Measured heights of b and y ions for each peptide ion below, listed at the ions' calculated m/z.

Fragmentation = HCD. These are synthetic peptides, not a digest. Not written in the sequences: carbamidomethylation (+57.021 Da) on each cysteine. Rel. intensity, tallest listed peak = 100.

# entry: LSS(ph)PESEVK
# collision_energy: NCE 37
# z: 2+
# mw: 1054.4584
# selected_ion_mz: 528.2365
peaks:
147.113 = 39 (y1)
201.123 = 19 (b2)
246.181 = 54 (y2)
344.679 = 52 (y6++)
368.122 = 6 (b3)
375.224 = 8 (y3)
462.256 = 59 (y4)
591.298 = 37 (y5)
688.351 = 100 (y6)
855.350 = 5 (y7)
942.382 = 8 (y8)
//

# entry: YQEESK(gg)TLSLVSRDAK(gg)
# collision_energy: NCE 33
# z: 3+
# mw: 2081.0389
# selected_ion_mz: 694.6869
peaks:
261.156 = 25 (y1)
292.129 = 52 (b2)
332.193 = 8 (y2)
395.214 = 2 (y6++)
421.172 = 13 (b3)
447.220 = 4 (y3)
490.720 = 2 (b7++)
495.272 = 2 (y8++)
550.214 = 8 (b4)
603.321 = 12 (y4)
637.246 = 3 (b5)
647.320 = 2 (b10++)
690.353 = 85 (y5)
723.407 = 3 (y11++)
766.923 = 5 (y12++)
789.421 = 100 (y6)
879.384 = 3 (b6)
895.966 = 7 (y14++)
902.505 = 46 (y7)
980.432 = 8 (b7)
989.537 = 100 (y8)
1093.516 = 4 (b8)
1102.621 = 25 (y9)
1180.548 = 3 (b9)
1203.669 = 23 (y10)
//

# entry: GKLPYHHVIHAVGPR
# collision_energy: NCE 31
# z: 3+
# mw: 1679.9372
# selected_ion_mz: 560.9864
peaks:
175.119 = 2 (y1)
186.124 = 36 (b2)
299.208 = 27 (b3)
318.682 = 10 (y6++)
329.193 = 5 (y3)
375.224 = 3 (y7++)
424.759 = 1 (y8++)
428.262 = 7 (y4)
466.759 = 4 (b8++)
493.288 = 12 (y9++)
499.299 = 22 (y5)
523.301 = 2 (b9++)
561.818 = 37 (y10++)
591.830 = 4 (b10++)
627.349 = 2 (b11++)
636.358 = 14 (y6)
643.349 = 10 (y11++)
691.876 = 100 (y12++)
696.383 = 3 (b6)
748.418 = 28 (y13++)
749.442 = 23 (y7)
848.510 = 13 (y8)
932.510 = 2 (b8)
985.569 = 12 (y9)
1045.594 = 2 (b9)
1122.628 = 2 (y10)
//

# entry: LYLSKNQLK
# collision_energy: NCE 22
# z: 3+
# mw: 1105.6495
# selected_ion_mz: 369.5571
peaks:
147.113 = 4 (y1)
260.197 = 1 (y2)
277.155 = 15 (b2)
315.700 = 3 (y5++)
359.216 = 18 (y6++)
415.758 = 100 (y7++)
497.290 = 84 (y8++)
502.298 = 7 (y4)
630.393 = 6 (y5)
717.425 = 21 (y6)
830.509 = 1 (y7)
847.467 = 1 (b7)
//

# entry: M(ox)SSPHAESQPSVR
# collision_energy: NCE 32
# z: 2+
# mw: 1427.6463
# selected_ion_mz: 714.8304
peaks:
175.119 = 17 (y1)
235.075 = 26 (b2)
322.107 = 6 (b3)
458.272 = 36 (y4)
505.754 = 66 (y9++)
554.281 = 100 (y10++)
556.218 = 18 (b5)
586.331 = 9 (y5)
597.797 = 21 (y11++)
627.255 = 12 (b6)
641.313 = 5 (y12++)
673.363 = 33 (y6)
756.298 = 4 (b7)
802.405 = 49 (y7)
873.442 = 88 (y8)
971.389 = 5 (b9)
1010.501 = 30 (y9)
1107.554 = 60 (y10)
1194.586 = 4 (y11)
//

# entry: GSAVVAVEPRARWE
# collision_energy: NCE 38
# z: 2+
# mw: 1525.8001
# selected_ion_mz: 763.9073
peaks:
145.061 = 9 (b2)
148.060 = 3 (y1)
216.098 = 60 (b3)
315.166 = 100 (b4)
334.140 = 3 (y2)
414.235 = 21 (b5)
472.241 = 2 (y7++)
485.272 = 19 (b6)
490.241 = 5 (y3)
521.775 = 5 (y8++)
557.294 = 17 (y9++)
561.278 = 16 (y4)
584.340 = 5 (b7)
597.341 = 22 (b12++)
606.828 = 24 (y10++)
656.362 = 12 (y11++)
690.381 = 7 (b13++)
691.881 = 10 (y12++)
713.383 = 3 (b8)
735.397 = 3 (y13++)
814.432 = 43 (y6)
943.474 = 9 (y7)
966.537 = 3 (b10)
1042.543 = 12 (y8)
1113.580 = 24 (y9)
1212.648 = 21 (y10)
1311.717 = 3 (y11)
//

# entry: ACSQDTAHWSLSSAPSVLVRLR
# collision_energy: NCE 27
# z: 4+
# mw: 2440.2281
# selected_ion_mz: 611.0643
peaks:
175.119 = 1 (y1)
232.075 = 12 (b2)
470.309 = 2 (y8++)
549.343 = 4 (y10++)
569.993 = 4 (y15+++)
592.859 = 9 (y11++)
627.355 = 6 (y17+++)
649.401 = 5 (y12++)
665.697 = 12 (y18+++)
692.917 = 11 (y13++)
708.383 = 11 (y19+++)
737.394 = 100 (y20+++)
785.957 = 10 (y14++)
790.738 = 5 (y21+++)
854.486 = 5 (y15++)
890.005 = 1 (y16++)
998.042 = 3 (y18++)
//

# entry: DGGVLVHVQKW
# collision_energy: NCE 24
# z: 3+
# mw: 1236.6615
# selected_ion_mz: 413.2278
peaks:
173.056 = 21 (b2)
205.097 = 13 (y1)
230.077 = 15 (b3)
329.146 = 4 (b4)
333.192 = 8 (y2)
349.193 = 35 (y5++)
398.727 = 53 (y6++)
455.269 = 100 (y7++)
461.251 = 6 (y3)
504.803 = 26 (y8++)
517.293 = 2 (b10++)
533.314 = 49 (y9++)
560.319 = 12 (y4)
561.825 = 25 (y10++)
697.378 = 16 (y5)
796.446 = 6 (y6)
909.531 = 3 (y7)
//

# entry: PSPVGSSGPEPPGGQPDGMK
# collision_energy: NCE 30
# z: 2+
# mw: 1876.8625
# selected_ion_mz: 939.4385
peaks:
147.113 = 3 (y1)
185.092 = 8 (b2)
282.145 = 2 (b3)
335.175 = 16 (y3)
381.213 = 9 (b4)
438.235 = 2 (b5)
492.234 = 2 (y10++)
547.254 = 33 (y5)
675.313 = 2 (y6)
732.334 = 2 (y7)
749.336 = 2 (y16++)
789.356 = 6 (y8)
798.870 = 3 (y17++)
847.396 = 53 (y18++)
886.409 = 15 (y9)
890.912 = 7 (y19++)
895.416 = 17 (b10)
983.461 = 100 (y10)
1112.504 = 2 (y11)
1209.557 = 17 (y12)
1266.578 = 19 (y13)
1331.623 = 7 (b15)
1353.610 = 15 (y14)
1440.642 = 4 (y15)
1497.664 = 19 (y16)
//

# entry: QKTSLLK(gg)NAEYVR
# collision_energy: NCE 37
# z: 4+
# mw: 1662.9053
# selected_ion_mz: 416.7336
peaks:
175.119 = 68 (y1)
219.129 = 5 (y3++)
257.161 = 22 (b2)
274.187 = 40 (y2)
358.208 = 4 (b3)
437.251 = 100 (y3)
445.241 = 3 (b4)
514.298 = 4 (b8++)
558.325 = 4 (b5)
566.293 = 36 (y4)
637.330 = 32 (y5)
671.409 = 4 (b6)
751.373 = 44 (y6)
993.511 = 7 (y7)
//

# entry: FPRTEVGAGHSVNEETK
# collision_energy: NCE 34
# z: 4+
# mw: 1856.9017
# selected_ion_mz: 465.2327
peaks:
147.113 = 44 (y1)
245.128 = 2 (b2)
248.160 = 60 (y2)
316.164 = 9 (b5++)
351.514 = 2 (b10+++)
365.698 = 3 (b6++)
377.203 = 9 (y3)
401.230 = 3 (b3)
472.228 = 25 (y8++)
500.738 = 17 (y9++)
502.277 = 7 (b4)
506.246 = 9 (y4)
526.767 = 4 (b10++)
536.257 = 9 (y10++)
538.601 = 6 (y15+++)
564.768 = 41 (y11++)
570.283 = 7 (b11++)
570.952 = 100 (y16+++)
614.302 = 11 (y12++)
619.817 = 2 (b12++)
620.289 = 26 (y5)
631.320 = 59 (b5)
676.839 = 9 (b13++)
719.357 = 25 (y6)
729.347 = 3 (y14++)
730.388 = 3 (b6)
741.360 = 8 (b14++)
787.410 = 5 (b7)
806.389 = 59 (y7)
807.398 = 22 (y15++)
915.468 = 5 (b9)
943.448 = 3 (y8)
1000.469 = 4 (y9)
//

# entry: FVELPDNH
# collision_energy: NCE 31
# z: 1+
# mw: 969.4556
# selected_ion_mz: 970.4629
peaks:
156.077 = 14 (y1)
247.144 = 19 (b2)
270.120 = 24 (y2)
376.187 = 27 (b3)
385.147 = 7 (y3)
482.199 = 100 (y4)
489.271 = 4 (b4)
586.324 = 2 (b5)
595.283 = 16 (y5)
724.326 = 5 (y6)
815.393 = 2 (b7)
//